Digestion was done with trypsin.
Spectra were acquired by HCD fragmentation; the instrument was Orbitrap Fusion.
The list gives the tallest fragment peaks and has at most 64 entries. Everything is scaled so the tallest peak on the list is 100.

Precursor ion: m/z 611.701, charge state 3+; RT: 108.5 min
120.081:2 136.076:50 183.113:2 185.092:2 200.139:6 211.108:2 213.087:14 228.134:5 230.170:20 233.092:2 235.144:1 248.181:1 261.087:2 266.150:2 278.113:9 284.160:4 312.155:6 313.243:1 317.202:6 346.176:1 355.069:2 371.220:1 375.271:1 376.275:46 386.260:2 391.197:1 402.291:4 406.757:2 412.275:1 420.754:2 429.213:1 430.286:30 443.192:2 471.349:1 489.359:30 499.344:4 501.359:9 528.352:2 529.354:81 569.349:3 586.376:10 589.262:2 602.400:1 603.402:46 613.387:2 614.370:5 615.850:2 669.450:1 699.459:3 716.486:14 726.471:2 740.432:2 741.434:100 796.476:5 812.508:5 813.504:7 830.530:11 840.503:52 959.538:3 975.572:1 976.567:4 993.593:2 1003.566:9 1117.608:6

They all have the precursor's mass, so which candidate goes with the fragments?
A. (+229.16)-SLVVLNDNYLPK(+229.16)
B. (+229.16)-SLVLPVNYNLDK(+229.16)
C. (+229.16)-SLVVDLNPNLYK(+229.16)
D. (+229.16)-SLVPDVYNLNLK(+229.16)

D

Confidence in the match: 99%
Labelled peaks:
376.28,y1
489.36,y2
603.40,y3
716.49,y4
830.53,y5
993.59,y6
317.20,b1
430.29,b2
529.35,b3
741.43,b5
840.50,b6
1003.57,b7
1117.61,b8
471.35,y2-H2O
586.38,y3-NH3
699.46,y4-NH3
813.50,y5-NH3
976.57,y6-NH3
412.28,b2-H2O
402.29,a2
501.36,a3
812.51,a6
975.57,a7
185.09,int. PD-CO
200.14,int. NL-CO
213.09,int. PD
228.13,int. NL
278.11,int. YN
312.16,int. VPD
391.20,int. YNL
589.26,int. PDVYN
136.08,Imm-Y
230.17,tag ion